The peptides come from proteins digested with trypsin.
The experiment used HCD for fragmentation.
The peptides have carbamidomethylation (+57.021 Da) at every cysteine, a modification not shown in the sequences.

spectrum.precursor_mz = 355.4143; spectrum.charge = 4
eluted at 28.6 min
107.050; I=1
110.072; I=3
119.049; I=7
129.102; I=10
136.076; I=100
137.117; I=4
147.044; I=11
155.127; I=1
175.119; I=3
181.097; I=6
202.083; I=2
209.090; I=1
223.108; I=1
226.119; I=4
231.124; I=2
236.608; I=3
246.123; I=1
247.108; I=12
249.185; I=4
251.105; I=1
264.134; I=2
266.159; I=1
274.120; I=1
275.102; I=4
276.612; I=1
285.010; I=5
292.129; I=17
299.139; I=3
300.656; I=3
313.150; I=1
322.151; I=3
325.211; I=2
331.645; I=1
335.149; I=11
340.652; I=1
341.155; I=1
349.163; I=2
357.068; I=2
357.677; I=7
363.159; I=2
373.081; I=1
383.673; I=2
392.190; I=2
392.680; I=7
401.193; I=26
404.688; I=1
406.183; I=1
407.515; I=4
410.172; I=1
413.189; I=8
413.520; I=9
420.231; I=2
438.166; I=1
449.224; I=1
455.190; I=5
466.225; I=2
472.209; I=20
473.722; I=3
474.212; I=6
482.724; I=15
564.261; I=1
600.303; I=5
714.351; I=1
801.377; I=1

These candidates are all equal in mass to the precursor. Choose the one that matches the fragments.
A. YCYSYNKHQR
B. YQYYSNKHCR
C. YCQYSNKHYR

B, which is YQYYSNKHCR.

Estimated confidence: very high, 99%
Peak identities: imm. H at 110.072, imm. Y at 136.076, y1 at 175.119, int SN at 202.083, int YS-CO at 223.108, y3++ at 236.608, int YS at 251.105, a2 at 264.134, int KH at 266.159, b2-H2O at 274.120, b2-NH3 at 275.102, b2 at 292.129, y4++ at 300.656, y7+++ at 322.151, y2 at 335.149, y5-NH3++ at 349.163, y5++ at 357.677, y6-H2O++ at 392.190, y6-NH3++ at 392.680, y6++ at 401.193, b3-NH3 at 438.166, b3 at 455.190, y3 at 472.209, y7-H2O++ at 473.722, b7++ at 474.212, y7++ at 482.724, y8++ at 564.261, y4 at 600.303, y5 at 714.351, y6 at 801.377